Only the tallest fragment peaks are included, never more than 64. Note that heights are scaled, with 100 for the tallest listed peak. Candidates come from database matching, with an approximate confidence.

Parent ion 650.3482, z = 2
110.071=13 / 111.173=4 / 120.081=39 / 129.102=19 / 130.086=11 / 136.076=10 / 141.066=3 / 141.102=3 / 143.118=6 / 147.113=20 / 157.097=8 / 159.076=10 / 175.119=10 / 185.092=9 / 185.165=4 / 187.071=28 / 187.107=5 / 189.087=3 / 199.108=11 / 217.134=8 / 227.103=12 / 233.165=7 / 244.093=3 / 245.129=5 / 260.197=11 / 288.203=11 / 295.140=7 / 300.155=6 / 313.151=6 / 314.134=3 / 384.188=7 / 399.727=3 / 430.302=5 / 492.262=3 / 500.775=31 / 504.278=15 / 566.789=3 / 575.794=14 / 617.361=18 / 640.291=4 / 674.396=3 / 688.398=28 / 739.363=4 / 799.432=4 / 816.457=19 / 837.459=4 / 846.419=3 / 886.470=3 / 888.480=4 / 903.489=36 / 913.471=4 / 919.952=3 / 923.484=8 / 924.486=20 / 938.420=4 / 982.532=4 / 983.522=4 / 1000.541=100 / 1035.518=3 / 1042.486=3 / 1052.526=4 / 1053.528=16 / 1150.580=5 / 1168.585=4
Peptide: GEIPSQALSEIR (prob. 99%)
Formula: C55H94N16O20 | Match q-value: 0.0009 | Neutral mass: 1298.682 Da | Residues the ladder does not order: G1-E2, S9-E10
Peak assignments:
110.071=13 <?> / 111.173=4 <?> / 120.081=39 <?> / 129.102=19 <?> / 130.086=11 <?> / 136.076=10 <?> / 141.066=3 <?> / 141.102=3 <?> / 143.118=6 <?> / 147.113=20 <?> / 157.097=8 <PS-CO internal> / 159.076=10 <a2> / 175.119=10 <y1> / 185.092=9 <PS internal> / 185.165=4 <?> / 187.071=28 <b2> / 187.107=5 <?> / 189.087=3 <?> / 199.108=11 <?> / 217.134=8 <?> / 227.103=12 <?> / 233.165=7 <?> / 244.093=3 <?> / 245.129=5 <?> / 260.197=11 <?> / 288.203=11 <y2> / 295.140=7 <PSQ-H2O internal> / 300.155=6 <b3> / 313.151=6 <PSQ internal> / 314.134=3 <?> / 384.188=7 <PSQA internal> / 399.727=3 <y7-H2O 2+> / 430.302=5 <?> / 492.262=3 <y9-NH3 2+> / 500.775=31 <y9 2+> / 504.278=15 <y4> / 566.789=3 <?> / 575.794=14 <?> / 617.361=18 <y5> / 640.291=4 <?> / 674.396=3 <?> / 688.398=28 <y6> / 739.363=4 <?> / 799.432=4 <y7-NH3> / 816.457=19 <y7> / 837.459=4 <?> / 846.419=3 <?> / 886.470=3 <y8-NH3> / 888.480=4 <?> / 903.489=36 <y8> / 913.471=4 <?> / 919.952=3 <?> / 923.484=8 <?> / 924.486=20 <?> / 938.420=4 <?> / 982.532=4 <y9-H2O> / 983.522=4 <y9-NH3> / 1000.541=100 <y9> / 1035.518=3 <?> / 1042.486=3 <?> / 1052.526=4 <?> / 1053.528=16 <?> / 1150.580=5 <?> / 1168.585=4 <?>

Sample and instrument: Protease: trypsin. Instrument: Orbitrap Exploris 480; fragmentation: HCD.